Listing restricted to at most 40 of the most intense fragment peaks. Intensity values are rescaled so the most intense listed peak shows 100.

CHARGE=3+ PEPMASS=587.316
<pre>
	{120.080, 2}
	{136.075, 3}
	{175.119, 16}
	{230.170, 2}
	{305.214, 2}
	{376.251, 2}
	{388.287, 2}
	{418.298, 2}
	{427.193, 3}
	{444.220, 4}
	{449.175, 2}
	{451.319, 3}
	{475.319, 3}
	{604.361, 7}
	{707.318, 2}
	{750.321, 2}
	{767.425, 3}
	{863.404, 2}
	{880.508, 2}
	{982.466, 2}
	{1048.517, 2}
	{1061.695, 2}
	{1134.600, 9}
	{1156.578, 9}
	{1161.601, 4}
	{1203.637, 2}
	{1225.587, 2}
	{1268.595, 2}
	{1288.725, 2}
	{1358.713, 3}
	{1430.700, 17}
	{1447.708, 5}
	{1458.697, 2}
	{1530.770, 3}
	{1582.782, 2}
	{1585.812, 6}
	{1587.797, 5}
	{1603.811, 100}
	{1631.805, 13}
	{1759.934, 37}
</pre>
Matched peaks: nothing assigned
Possible identities: not identified
Observed mass: 1758.926 Da

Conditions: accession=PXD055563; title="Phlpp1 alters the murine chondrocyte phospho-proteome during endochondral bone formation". Organism(s): Mus musculus. The peptides result from digestion with trypsin. Instrument = Orbitrap Fusion Lumos.